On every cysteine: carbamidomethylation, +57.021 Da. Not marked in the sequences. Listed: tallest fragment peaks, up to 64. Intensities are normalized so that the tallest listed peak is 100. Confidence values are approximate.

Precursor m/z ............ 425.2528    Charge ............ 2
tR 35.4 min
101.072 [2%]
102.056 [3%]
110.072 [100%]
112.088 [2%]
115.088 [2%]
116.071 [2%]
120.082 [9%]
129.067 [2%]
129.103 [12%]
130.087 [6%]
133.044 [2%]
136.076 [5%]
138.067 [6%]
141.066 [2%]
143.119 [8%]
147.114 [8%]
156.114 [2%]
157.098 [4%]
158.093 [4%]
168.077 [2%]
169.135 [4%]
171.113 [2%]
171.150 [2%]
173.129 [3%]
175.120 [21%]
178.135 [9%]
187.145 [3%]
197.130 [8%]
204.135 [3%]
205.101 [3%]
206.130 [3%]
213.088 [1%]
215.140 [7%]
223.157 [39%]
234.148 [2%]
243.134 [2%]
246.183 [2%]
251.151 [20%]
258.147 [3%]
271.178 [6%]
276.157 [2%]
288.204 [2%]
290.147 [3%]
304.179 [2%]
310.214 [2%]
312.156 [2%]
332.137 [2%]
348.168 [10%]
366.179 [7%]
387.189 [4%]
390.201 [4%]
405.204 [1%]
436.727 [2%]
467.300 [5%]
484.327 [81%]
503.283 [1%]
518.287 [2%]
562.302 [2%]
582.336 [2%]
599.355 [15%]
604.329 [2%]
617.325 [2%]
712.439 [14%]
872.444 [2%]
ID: HLDPVLR - 99%
Formula: C38H64N12O10; Cleavages seen: 5 of 6; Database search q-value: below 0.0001; Protein match: Multiple drug resistance-associated protein-like transporter 1 (MLT1, Q5A762); Protein's organism: Candida albicans; Neutral mass: 848.491 Da
Peak identities:
mz,ion
110.072,immonium H
112.088,immonium R-NH3
158.093,y1-NH3+
169.135,internal-PV-CO
175.120,y1+
197.130,internal-PV
213.088,internal-DP
223.157,a2+
251.151,b2+
271.178,y2-NH3+
288.204,y2+
310.214,internal-PVL
312.156,internal-DPV
348.168,b3-H2O+
366.179,b3+
467.300,y4-NH3+
484.327,y4+
562.302,b5+
599.355,y5+
712.439,y6+

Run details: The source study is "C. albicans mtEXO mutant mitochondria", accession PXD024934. The biological source of the sample is Candida albicans. Isolated mitochondria; filter-aided sample preparation with trypsin digestion on 30 kDa spin filters; LC-MS/MS on an LTQ Orbitrap Elite. The sample: material: isolated mitochondria; extract: FASP trypsin digest. Enzyme: trypsin. Fragmentation: HCD; instrument: LTQ Orbitrap Elite.